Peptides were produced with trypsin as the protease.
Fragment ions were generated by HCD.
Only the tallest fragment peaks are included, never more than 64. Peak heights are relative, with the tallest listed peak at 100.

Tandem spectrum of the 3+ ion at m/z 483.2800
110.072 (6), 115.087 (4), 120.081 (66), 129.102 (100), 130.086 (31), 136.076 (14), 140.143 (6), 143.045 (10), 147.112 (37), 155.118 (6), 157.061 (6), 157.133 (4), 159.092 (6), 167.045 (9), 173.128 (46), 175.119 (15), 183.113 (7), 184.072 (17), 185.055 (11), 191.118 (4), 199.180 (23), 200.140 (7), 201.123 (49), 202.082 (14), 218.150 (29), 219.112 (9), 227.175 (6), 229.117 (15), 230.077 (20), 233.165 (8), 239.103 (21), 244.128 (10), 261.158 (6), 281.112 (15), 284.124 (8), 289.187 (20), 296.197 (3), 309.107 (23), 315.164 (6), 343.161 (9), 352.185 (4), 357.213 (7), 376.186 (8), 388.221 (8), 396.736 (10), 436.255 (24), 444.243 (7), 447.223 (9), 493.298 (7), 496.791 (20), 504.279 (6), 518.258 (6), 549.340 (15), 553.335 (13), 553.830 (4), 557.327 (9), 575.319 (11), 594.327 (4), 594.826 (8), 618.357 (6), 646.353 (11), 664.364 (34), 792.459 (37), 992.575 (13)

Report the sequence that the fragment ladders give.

Taking the precursor at m/z 483.2800 with its charge of 3+, we get a neutral mass of 1446.818 Da.

Take water plus a proton (19.018) as the start and read the y series from the C-terminus:
y1 147.112: +128.094 = K
y2 218.150: +71.038 = A
y3 289.187: +71.037 = A
y4 436.255: +147.068 = F
y5 549.340: +113.085 = L/I
y6 664.364: +115.024 = D
y7 792.459: +128.095 = K
y9 992.575: +200.116 = a gap that could be L/I + S, or T + V
What remains between the final y ion and the whole peptide (MH+)? 455.25 = a gap that this step does not resolve

Starting from a proton (1.007), the b series reads from the N-terminus:
b2 230.077: +229.070 = a gap that could be D + N
b3 343.161: +113.084 = L/I

Across the two ladders, b 343.161 to the complement of y 992.575: 113.10 = L/I

That gives [229.070]LL[200.116]KDLFAAK; these steps do not settle the rest. L is written for L/I.

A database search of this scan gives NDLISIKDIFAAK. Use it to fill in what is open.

229.070 Da is ND, whose residues add up to 229.070.
200.116 Da is SI, whose residues add up to 200.116.
Whole peptide: calculated 1446.808 Da, measured 1446.818.

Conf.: 90%
Assignments:
147.112  y1
218.150  y2
289.187  y3
436.255  y4
549.340  y5
664.364  y6
792.459  y7
396.736  y7^2
992.575  y9
496.791  y9^2
553.335  y10^2
230.077  b2
343.161  b3
129.102  y1-H2O
130.086  y1-NH3
200.140  y2-H2O
201.123  y2-NH3
646.353  y6-H2O
388.221  y7-NH3^2
202.082  a2
315.164  a3
191.118  int(FA-CO)
199.180  int(LI-CO)
219.112  int(FA)
227.175  int(LI)
229.117  int(DL)
233.165  int(IF-CO)
244.128  int(KD)
261.158  int(IF)
357.213  int(IKD)
376.186  int(DIF)
444.243  int(SIKD)
447.223  int(DIFA)
504.279  int(KDIF)
120.081  immonium F